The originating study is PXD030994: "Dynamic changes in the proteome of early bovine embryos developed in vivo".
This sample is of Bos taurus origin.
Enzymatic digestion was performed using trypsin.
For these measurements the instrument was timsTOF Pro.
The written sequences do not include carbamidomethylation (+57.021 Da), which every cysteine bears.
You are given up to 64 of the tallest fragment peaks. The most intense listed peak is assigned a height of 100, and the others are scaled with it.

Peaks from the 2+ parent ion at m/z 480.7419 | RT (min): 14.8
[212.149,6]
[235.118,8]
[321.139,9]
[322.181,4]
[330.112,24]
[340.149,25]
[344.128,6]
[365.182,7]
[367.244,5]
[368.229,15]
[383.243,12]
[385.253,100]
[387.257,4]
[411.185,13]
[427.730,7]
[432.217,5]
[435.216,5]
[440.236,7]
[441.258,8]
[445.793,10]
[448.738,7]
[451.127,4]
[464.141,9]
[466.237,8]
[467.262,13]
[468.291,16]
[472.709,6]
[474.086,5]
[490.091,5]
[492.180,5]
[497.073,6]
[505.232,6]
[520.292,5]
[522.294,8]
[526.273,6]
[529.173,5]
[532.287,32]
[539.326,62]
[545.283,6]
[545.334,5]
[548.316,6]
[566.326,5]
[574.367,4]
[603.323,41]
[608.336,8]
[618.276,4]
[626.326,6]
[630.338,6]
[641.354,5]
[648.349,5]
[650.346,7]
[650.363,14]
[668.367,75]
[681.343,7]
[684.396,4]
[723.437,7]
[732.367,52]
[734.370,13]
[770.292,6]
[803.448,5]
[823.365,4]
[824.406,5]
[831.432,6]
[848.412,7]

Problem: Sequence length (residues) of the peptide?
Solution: 8 amino acid residues.

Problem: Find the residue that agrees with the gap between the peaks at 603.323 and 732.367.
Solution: The spacing of 129.044 matches glutamate (E), whose residue mass is 129.043.

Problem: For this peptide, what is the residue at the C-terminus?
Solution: Arginine (R)

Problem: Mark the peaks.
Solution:
* 385.253 = y3+ +PLR
* 532.287 = y4+ +M[Oxidation]
* 603.323 = y5+ +A
* 732.367 = y6+ +E
* 831.432 = y7+ +V
* 367.244 = y3-H2O+
* 368.229 = y3-NH3+
* 468.291 = y4-CH4SO+
* 539.326 = y5-CH4SO+
* 668.367 = y6-CH4SO+
* 340.149 = b3-H2O+
* 411.185 = b4-H2O+
* 448.738 = p-CH4SO++

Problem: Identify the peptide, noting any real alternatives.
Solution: EVEAM[Oxidation]PLR
Estimated probability: 0.99

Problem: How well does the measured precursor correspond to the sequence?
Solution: The calculated value is m/z 480.7446, and the resulting error is -5.6 ppm.